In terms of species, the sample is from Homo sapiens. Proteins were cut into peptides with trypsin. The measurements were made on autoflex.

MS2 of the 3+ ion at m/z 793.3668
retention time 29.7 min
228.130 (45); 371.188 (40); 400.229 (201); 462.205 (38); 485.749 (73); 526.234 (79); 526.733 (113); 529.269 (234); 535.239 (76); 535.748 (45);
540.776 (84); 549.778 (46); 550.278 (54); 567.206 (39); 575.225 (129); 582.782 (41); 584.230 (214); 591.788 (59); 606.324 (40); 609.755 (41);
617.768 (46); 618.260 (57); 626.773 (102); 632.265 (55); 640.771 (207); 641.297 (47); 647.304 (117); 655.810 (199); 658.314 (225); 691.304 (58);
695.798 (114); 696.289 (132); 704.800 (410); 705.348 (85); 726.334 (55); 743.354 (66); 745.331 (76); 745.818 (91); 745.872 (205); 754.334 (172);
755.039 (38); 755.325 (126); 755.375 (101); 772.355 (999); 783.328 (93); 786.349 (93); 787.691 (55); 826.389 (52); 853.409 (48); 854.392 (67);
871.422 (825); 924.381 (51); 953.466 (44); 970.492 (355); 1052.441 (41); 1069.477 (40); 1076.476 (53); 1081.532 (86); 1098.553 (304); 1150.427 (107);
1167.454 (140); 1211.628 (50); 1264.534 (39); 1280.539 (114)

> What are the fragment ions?
400.229 [y(3) +PQR]; 529.269 [y(4) +E]; 658.314 [y(5) +E]; 772.355 [y(6) +N]; 871.422 [y(7) +V]; 970.492 [y(8) +V]; 485.749 [y(8) 2+]; 1098.553 [y(9) +Q]; 549.778 [y(9) 2+]; 1211.628 [y(10) +I]; 606.324 [y(10) 2+]; 743.354 [b(6)]; 1167.454 [b(9) +T[Phospho]NE]; 584.230 [b(9) 2+]; 1280.539 [b(10) +I]; 640.771 [b(10) 2+]; 704.800 [b(11) 2+ +Q]; 754.334 [b(12) 2+ +V]; 755.325 [y(6)-NH3]; 853.409 [y(7)-H2O]; 854.392 [y(7)-NH3]; 953.466 [y(8)-NH3]; 1081.532 [y(9)-NH3]; 540.776 [y(9)-H2O 2+]; 726.334 [b(6)-NH3]; 826.389 [b(7)-H3PO4]; 1069.477 [b(9)-H3PO4]; 1150.427 [b(9)-NH3]; 535.239 [b(9)-H3PO4 2+]; 575.225 [b(9)-H2O 2+]; 591.788 [b(10)-H3PO4 2+]; 655.810 [b(11)-H3PO4 2+]; 695.798 [b(11)-H2O 2+]; 696.289 [b(11)-NH3 2+]; 705.348 [b(12)-H3PO4 2+]; 745.331 [b(12)-H2O 2+]; 745.818 [b(12)-NH3 2+]; 787.691 [parent-NH3 3+]; 371.188 [int(EIQ)]; 550.278 [y(9) 2+ iso1]

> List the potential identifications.
- QVEKEET[Phospho]NEIQVVNEEPQR, 99%